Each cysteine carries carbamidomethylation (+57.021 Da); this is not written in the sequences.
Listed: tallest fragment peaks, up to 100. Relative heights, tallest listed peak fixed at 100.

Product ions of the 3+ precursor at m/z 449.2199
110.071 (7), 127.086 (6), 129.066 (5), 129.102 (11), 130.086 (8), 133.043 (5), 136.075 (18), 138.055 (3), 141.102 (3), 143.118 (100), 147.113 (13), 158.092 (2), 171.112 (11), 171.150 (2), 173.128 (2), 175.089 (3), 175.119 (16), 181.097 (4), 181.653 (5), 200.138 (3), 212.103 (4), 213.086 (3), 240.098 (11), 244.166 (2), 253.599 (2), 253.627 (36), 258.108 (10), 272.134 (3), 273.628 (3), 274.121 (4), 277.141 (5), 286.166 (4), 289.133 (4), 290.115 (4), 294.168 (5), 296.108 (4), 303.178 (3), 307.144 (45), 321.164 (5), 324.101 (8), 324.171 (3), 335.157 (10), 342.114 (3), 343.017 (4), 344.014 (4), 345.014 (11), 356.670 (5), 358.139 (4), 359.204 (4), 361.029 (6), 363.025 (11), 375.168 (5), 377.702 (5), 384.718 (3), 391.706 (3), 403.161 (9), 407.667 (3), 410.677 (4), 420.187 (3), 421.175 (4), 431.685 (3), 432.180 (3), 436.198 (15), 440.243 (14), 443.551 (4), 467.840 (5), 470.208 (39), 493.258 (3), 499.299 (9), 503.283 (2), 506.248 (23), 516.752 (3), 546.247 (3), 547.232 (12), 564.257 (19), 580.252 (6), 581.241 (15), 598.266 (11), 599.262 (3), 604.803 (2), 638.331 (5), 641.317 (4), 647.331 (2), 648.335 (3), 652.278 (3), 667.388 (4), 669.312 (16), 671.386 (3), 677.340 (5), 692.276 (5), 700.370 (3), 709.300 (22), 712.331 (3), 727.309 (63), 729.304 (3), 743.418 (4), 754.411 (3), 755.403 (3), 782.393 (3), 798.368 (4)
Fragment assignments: 110.071: imm. H; 133.043: imm. C(cam); 136.075: imm. Y; 158.092: y1-NH3; 175.119: y1; 253.627: b4^2+; 273.628: y4-H2O^2+; 274.121: y4-NH3^2+; 277.141: b2-NH3; 294.168: b2; 335.157: b5^2+; 391.706: b6^2+; 436.198: y3; 506.248: b4; 546.247: y4-H2O; 547.232: y4-NH3; 564.257: y4; 604.803: y9^2+; 641.317: a5; 652.278: b5-NH3; 669.312: b5; 677.340: y5; 782.393: b6
Call: HRPDYLQTCR (very strong, 99%)
PTMs: only the fixed ones | Calculated monoisotopic mass: 1344.6357 Da | Precursor mass error: +1.6 ppm | Backbone bonds with an ion: 7 of 9 | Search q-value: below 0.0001 | Protein match: DNA ligase D polymerase domain-containing protein (Rv3730c, O69697) | Position in protein: 80-89 | Species: Mycobacterium tuberculosis

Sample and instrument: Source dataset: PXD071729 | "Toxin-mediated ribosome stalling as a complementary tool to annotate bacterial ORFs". Organism: Mycobacterium tuberculosis H37Rv. The peptides result from digestion with trypsin. Spectra from Orbitrap Eclipse.